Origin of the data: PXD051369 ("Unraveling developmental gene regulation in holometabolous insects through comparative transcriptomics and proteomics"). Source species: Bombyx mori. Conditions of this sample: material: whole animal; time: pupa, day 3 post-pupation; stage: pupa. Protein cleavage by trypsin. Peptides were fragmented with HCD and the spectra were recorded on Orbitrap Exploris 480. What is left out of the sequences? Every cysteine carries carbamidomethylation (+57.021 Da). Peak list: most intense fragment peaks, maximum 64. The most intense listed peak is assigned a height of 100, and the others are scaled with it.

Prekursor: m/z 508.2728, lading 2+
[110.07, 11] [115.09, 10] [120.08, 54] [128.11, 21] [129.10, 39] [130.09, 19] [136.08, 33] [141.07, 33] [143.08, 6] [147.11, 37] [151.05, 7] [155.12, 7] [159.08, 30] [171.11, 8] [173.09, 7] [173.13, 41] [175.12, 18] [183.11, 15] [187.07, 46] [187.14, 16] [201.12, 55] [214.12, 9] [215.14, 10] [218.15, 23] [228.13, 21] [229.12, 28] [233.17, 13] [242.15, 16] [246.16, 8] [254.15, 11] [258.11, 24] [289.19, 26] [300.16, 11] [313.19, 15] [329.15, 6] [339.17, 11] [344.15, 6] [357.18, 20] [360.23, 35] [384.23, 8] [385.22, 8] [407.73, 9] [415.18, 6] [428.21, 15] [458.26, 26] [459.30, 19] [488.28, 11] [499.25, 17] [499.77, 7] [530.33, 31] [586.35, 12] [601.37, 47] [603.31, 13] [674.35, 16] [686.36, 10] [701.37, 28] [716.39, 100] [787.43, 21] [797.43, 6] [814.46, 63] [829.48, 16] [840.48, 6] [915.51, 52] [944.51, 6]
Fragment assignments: y(1) +K 147.11, y(2) +A 218.15, y(3) +A 289.19, y(4) +A 360.23, y(5) +V 459.30, y(6) +A 530.33, y(7) +A 601.37, y(8) +D 716.39, y(9) +I 829.48, y(10) +D 944.51, b(2) +AD 187.07, b(3) +I 300.16, b(4) +D 415.18, y(1)-18 129.10, y(1)-17 130.09, y(2)-17 201.12, a(2) 159.08, internal-AAA 214.12, internal-AAV 242.15, internal-DAA 258.11, internal-AAVA 313.19, internal-DID 344.15, internal-DAAV 357.18
Candidate peptides:
1. ADIDAAVAAAK - 90%
Mods: none
Formula: C43H74N12O16
Bond coverage: 10 of 10
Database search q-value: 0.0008
From protein: Aldehyde dehydrogenase domain-containing protein (101740694, A0A8R2APB6)
Location: 45-55
Protein's organism: Bombyx mori